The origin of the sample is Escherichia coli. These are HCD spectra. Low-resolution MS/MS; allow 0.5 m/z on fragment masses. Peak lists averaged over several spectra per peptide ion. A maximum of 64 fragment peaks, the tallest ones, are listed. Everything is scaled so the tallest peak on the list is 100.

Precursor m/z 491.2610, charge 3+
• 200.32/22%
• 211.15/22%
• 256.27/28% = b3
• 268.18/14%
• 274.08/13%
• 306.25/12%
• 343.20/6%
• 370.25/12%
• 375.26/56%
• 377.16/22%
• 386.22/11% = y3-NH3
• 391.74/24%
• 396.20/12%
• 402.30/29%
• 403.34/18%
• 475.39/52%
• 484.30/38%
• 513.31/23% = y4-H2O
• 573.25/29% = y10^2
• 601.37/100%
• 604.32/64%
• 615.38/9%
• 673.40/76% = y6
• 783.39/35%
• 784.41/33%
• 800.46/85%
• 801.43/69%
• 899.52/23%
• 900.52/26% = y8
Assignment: AALANMVQAAQN[Deamidated]LR
Probability: 0.55
Other candidates: AALAN[Deamidated]MVQAAQNLR, probability 0.35
Protein match: 5-methyltetrahydropteroyltriglutamate--homocysteine methyltransferase (metE, P25665)